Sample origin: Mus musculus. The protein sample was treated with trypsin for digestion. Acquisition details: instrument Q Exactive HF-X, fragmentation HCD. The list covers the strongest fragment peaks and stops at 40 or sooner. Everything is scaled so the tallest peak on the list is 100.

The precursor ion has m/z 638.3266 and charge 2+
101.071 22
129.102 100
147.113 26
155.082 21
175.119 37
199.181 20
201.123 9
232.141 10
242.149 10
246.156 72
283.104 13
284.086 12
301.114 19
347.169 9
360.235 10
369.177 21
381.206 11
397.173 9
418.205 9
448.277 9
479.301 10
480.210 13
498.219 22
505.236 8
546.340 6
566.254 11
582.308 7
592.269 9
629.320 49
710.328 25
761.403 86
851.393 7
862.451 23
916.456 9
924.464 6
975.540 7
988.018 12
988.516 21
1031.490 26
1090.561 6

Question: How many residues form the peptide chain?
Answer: Number of residues: 12.

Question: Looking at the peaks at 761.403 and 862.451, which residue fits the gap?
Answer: The gap is 101.048, which matches threonine (T), residue mass 101.048.

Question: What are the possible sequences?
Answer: QGDLTPSETSLK
Confidence: almost certain
Other candidates: none

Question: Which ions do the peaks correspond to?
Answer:
  101.071 a1
  129.102 y1-H2O
  147.113 y1
  283.104 b3-H2O
  284.086 b3-NH3
  301.114 b3
  381.206 y7(2+)
  397.173 b4-NH3
  448.277 y4
  498.219 b5-NH3
  629.320 p-H2O(2+)
  761.403 y7
  862.451 y8
  975.540 y9
  1090.561 y10

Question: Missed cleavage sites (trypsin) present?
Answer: None.

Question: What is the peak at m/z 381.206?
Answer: The identity of the m/z 381.206 peak is y7(2+): the last 7 residues (PSETSLK), charge 2+.

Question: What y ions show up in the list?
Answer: y1, y4, y7, y8, y9 and y10.